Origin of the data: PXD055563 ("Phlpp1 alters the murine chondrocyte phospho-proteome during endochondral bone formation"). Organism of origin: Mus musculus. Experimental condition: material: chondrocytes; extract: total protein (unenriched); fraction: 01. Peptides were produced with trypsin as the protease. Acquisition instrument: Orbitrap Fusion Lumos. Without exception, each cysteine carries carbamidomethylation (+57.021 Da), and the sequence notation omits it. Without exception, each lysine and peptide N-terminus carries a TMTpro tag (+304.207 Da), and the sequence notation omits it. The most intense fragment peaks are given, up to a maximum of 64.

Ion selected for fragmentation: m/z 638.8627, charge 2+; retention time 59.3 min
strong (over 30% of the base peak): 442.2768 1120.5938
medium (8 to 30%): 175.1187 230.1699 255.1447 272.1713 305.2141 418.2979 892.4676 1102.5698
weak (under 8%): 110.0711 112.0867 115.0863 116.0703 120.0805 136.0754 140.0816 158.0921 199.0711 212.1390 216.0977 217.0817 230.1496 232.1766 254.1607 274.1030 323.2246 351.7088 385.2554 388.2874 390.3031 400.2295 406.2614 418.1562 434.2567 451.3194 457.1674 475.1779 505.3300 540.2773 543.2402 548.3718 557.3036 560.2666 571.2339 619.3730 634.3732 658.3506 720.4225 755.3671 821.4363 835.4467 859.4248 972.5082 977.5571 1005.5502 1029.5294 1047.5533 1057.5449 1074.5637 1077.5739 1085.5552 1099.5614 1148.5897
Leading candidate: LSNTDGLPR 99%
PTMs: only the fixed ones
Chemical formula: C48[13C]7H94N14[15N]2O18
Monoisotopic mass: 1275.7108 Da
Precursor error: +0.1 ppm
Share of listed intensity explained: 52%
Backbone bonds with an ion: 8 of 8
From protein: Alpha-mannosidase 2C1 (Man2c1, Q91W89)
Taxon: Mus musculus
Observed mass: 1275.711 Da
Ion assignments: immonium R-NH3 at 112.0867, y1-NH3 at 158.0921, y1 at 175.1187, internal TD-H2O at 199.0711, internal NT at 216.0977, internal TD at 217.0817, y2-H2O at 254.1607, y2-NH3 at 255.1447, y2 at 272.1713, internal TDG at 274.1030, cleaved tag at 305.2141, y3 at 385.2554, a1 at 390.3031, internal SNTD at 418.1562, b1 at 418.2979, y4 at 442.2768, b2 at 505.3300, y5-NH3 at 540.2773, y5 at 557.3036, b3 at 619.3730, y6 at 658.3506, b4 at 720.4225, y7-NH3 at 755.3671, b5 at 835.4467, y8 at 859.4248, b6 at 892.4676, a7 at 977.5571, b7 at 1005.5502